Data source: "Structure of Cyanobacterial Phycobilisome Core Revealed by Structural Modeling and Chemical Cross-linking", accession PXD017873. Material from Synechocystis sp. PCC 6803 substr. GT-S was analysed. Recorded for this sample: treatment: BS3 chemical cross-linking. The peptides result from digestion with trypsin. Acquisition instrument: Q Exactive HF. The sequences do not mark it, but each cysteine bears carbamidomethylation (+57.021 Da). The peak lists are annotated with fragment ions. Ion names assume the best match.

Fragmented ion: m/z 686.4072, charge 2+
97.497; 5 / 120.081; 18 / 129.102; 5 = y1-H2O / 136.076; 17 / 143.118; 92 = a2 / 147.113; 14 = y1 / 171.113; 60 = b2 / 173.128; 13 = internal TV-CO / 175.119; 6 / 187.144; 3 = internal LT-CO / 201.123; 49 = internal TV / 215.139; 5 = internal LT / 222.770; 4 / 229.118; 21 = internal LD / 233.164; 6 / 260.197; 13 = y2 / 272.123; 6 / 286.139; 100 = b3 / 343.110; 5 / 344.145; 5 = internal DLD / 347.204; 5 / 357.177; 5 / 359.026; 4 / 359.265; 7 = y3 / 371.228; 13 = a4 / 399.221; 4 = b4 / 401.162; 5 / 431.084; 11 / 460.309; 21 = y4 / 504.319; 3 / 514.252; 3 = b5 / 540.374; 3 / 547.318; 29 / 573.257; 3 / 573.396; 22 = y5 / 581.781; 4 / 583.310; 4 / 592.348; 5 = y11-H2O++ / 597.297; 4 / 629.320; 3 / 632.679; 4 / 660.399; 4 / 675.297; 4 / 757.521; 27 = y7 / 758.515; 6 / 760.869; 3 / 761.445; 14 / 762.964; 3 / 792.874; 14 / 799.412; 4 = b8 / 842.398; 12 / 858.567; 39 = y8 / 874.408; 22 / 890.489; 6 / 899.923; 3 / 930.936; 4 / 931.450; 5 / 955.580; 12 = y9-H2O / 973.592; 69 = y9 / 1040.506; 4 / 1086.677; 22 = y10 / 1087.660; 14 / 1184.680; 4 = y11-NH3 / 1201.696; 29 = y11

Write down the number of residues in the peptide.
Peptide length = 13 residues.

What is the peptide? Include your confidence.
- GLDLDTAILTVLK [near certain]

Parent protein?
Glutamate--ammonia ligase (glnN, P77970), residues 514 to 526.

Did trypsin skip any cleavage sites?
Count: 0.